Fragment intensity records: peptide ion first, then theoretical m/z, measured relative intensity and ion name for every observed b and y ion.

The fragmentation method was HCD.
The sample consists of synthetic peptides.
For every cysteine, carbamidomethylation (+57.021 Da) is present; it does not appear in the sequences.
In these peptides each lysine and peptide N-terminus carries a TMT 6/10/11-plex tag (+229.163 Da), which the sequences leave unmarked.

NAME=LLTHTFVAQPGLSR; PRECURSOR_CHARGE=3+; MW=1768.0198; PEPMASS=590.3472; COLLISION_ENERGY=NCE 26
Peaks
175.1190   4.0 "y1"
262.1510   2.0 "y2"
265.1583   5.0 "y5^2+"
347.7261   39.0 "b4^2+"
398.2499   93.0 "b5^2+"
414.2403   1.0 "y8^2+"
432.2565   4.0 "y4"
456.3383   2.0 "b2"
471.7841   64.0 "b6^2+"
487.7745   2.0 "y9^2+"
521.3184   87.0 "b7^2+"
529.3093   100.0 "y5"
538.2984   3.0 "y10^2+"
556.8369   62.0 "b8^2+"
620.8662   68.0 "b9^2+"
657.3679   36.0 "y6"
694.4449   20.0 "b4"
697.9033   1.0 "b11^2+"
728.4050   89.0 "y7"
795.4926   4.0 "b5"
827.4734   56.0 "y8"
974.5418   45.0 "y9"
1041.6294   1.0 "b7"
1075.5895   16.0 "y10"
1112.6665   4.0 "b8"
1240.7251   2.0 "b9"
//

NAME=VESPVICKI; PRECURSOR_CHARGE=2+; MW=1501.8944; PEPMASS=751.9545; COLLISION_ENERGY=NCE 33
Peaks
329.2386   75.0 "b1"
458.2812   100.0 "b2"
545.3132   75.0 "b3"
649.3904   50.0 "y3"
686.4072   50.0 "b8^2+"
741.4344   25.0 "b5"
762.4745   25.0 "y4"
854.5185   25.0 "b6"
958.5957   75.0 "y6"
1045.6277   50.0 "y7"
1174.6703   50.0 "y8"
//

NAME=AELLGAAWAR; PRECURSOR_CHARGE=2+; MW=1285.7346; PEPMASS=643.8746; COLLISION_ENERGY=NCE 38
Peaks
175.1190   100.0 "y1"
246.1561   4.0 "y2"
301.2073   16.0 "b1"
430.2499   32.0 "b2"
432.2354   3.0 "y3"
503.2725   3.0 "y4"
543.3340   18.0 "b3"
631.3311   15.0 "y6"
656.4180   15.0 "b4"
713.4395   20.0 "b5"
744.4152   10.0 "y7"
784.4766   35.0 "b6"
855.5137   46.0 "b7"
857.4992   19.0 "y8"
986.5418   12.0 "y9"
1041.5930   4.0 "b8"
//

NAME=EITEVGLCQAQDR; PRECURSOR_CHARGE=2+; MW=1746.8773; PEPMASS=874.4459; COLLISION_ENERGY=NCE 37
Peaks
175.1190   78.0 "y1"
290.1459   7.0 "y2"
359.2128   100.0 "b1"
418.2045   5.0 "y3"
472.2969   33.0 "b2"
489.2416   10.0 "y4"
573.3445   20.0 "b3"
617.3002   6.0 "y5"
702.3871   49.0 "b4"
777.3308   7.0 "y6"
801.4556   20.0 "b5"
858.4770   32.0 "b6"
890.4149   3.0 "y7"
947.4363   18.0 "y8"
971.5611   13.0 "b7"
1046.5048   15.0 "y9"
1131.5917   4.0 "b8"
1175.5474   7.0 "y10"
1259.6503   3.0 "b9"
1276.5950   15.0 "y11"
1330.6874   1.0 "b10"
1389.6791   11.0 "y12"
1573.7729   5.0 "b12"
//

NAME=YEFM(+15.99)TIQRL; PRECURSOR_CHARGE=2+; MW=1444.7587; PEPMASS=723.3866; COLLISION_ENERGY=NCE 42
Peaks
132.1019   4.3 "y1"
288.2030   13.8 "y2"
393.2336   63.8 "b1"
416.2616   20.2 "y3"
522.2761   100.0 "b2"
529.3456   60.6 "y4"
630.3933   19.2 "y5"
657.8394   2.1 "b8^2+"
669.3445   60.6 "b3"
816.3799   8.5 "b4"
917.4276   7.4 "b5"
//

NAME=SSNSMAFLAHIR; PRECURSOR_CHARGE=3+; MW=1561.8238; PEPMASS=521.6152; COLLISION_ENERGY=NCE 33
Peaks
175.1190   24.0 "y1"
213.1346   9.0 "y3^2+"
248.6532   8.0 "y4^2+"
288.2030   10.0 "y2"
305.1952   16.0 "y5^2+"
378.7294   16.0 "y6^2+"
414.2480   10.0 "y7^2+"
425.2619   32.0 "y3"
496.2990   86.0 "y4"
518.2772   25.0 "b3"
605.3092   100.0 "b4"
609.3831   69.0 "y5"
736.3497   43.0 "b5"
756.4515   53.0 "y6"
807.3868   67.0 "b6"
827.4886   46.0 "y7"
954.4553   26.0 "b7"
//

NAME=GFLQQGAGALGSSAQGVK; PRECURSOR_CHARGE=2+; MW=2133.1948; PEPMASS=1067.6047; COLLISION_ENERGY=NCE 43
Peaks
287.1917   52.0 "b1"
376.2757   68.0 "y1"
434.2601   100.0 "b2"
475.3441   16.0 "y2"
532.3656   35.0 "y3"
547.3442   65.0 "b3"
660.4242   19.0 "y4"
675.4027   49.0 "b4"
731.4613   16.0 "y5"
803.4613   23.0 "b5"
860.4828   24.0 "b6"
931.5199   12.0 "b7"
962.5468   11.0 "y8"
988.5413   26.0 "b8"
1059.5785   21.0 "b9"
//

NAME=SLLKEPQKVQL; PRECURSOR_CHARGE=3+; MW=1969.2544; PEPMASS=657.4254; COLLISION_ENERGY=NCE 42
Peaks
132.1019   5.0 "y1"
260.1605   8.0 "y2"
317.2022   78.0 "b1"
430.2863   87.0 "b2"
450.8178   47.0 "b4^2+"
515.3391   100.0 "b5^2+"
543.3704   58.0 "b3"
563.8654   12.0 "b6^2+"
627.8947   40.0 "b7^2+"
714.4529   32.0 "y8^2+"
716.4868   30.0 "y4"
770.9950   17.0 "y9^2+"
806.5237   7.0 "b8^2+"
827.5370   23.0 "y10^2+"
844.5453   19.0 "y5"
900.6282   18.0 "b4"
941.5981   95.0 "y6"
1029.6709   25.0 "b5"
1070.6407   18.0 "y7"
1254.7822   7.0 "b7"
//

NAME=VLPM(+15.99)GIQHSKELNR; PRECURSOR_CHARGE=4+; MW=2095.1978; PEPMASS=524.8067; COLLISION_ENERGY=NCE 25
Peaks
442.3227   28.6 "b2"
488.2929   28.6 "y6^2+"
556.8223   71.4 "y7^2+"
620.8516   100.0 "y8^2+"
705.9044   28.6 "y10^2+"
743.4323   28.6 "b5"
//

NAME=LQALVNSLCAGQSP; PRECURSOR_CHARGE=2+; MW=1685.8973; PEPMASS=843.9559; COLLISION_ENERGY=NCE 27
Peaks
116.0706   22.0 "y1"
203.1026   75.8 "y2"
331.1612   9.9 "y3"
343.2543   11.0 "b1"
459.2198   9.9 "y5"
471.3128   11.0 "b2"
542.3500   24.2 "b3"
655.4340   59.3 "b4"
754.5024   100.0 "b5"
868.5453   51.6 "b6"
955.5774   65.9 "b7"
1068.6615   98.9 "b8"
1228.6921   62.6 "b9"
1299.7292   37.4 "b10"
1356.7507   31.9 "b11"
1484.8093   14.3 "b12"
//